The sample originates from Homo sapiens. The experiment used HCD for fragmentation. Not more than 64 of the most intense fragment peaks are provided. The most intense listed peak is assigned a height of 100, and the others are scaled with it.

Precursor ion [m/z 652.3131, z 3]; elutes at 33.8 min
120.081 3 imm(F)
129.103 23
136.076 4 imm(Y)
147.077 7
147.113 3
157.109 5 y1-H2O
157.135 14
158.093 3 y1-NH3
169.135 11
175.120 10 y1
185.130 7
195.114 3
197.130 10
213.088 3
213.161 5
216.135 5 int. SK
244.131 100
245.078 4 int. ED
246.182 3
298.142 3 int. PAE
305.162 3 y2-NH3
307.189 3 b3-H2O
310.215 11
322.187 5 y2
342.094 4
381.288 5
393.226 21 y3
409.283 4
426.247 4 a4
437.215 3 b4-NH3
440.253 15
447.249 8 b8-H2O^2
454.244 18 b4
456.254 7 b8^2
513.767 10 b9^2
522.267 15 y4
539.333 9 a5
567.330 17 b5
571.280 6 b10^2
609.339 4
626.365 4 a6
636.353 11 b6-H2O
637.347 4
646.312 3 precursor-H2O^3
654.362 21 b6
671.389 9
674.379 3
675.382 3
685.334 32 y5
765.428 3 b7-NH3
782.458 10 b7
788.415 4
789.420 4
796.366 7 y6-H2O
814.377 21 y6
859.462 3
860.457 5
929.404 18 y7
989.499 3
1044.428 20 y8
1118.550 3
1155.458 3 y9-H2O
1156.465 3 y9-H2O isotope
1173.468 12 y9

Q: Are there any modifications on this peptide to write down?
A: Nope.

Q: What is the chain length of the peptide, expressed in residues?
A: A total of 16 residues.

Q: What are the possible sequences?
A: RPAELSKEDDEYEAFR (confident, 99%)

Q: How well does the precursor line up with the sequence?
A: The deviation from the calculated m/z of 652.3096 is +5.4 ppm.